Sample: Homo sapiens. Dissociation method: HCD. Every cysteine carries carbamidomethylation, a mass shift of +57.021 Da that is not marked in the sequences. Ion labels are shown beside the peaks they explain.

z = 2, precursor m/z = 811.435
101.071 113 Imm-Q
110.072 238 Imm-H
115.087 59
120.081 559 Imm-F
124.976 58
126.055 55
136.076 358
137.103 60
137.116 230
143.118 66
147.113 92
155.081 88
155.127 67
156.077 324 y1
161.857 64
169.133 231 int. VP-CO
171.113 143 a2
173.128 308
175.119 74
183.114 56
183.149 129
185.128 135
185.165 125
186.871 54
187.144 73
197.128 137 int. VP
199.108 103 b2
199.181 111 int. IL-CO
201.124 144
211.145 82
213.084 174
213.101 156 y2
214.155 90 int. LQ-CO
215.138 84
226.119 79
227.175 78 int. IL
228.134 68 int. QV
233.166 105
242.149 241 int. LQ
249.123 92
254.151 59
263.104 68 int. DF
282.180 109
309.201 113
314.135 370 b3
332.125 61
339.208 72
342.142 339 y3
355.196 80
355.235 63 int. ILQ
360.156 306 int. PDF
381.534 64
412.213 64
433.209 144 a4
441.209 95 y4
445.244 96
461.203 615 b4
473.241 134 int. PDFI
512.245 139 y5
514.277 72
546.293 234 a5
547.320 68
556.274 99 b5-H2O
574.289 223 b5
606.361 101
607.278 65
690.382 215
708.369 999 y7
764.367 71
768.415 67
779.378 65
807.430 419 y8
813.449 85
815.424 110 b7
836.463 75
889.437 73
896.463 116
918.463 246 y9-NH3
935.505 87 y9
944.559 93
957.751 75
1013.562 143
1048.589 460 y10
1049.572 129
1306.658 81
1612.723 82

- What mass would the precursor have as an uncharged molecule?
  1620.855 Da, from (m/z − 1.00728) × 2.

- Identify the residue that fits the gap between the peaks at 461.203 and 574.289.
  That is a gap of 113.086, so it matches leucine or isoleucine (L/I) (residue mass 113.084).

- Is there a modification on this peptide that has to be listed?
  No, none.

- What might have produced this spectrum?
  TPDFILQVPVAVEGH, firm, 99%

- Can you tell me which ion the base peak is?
  m/z 708.369 represents y7, namely the last 7 residues (PVAVEGH), charge 1+.

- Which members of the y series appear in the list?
  y1, y2, y3, y4, y5, y7, y8, y9 and y10.

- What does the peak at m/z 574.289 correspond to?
  Assignment for m/z 574.289: b5, i.e. the first 5 residues (TPDFI), charge 1+.

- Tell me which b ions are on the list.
  b2, b3, b4, b5 and b7.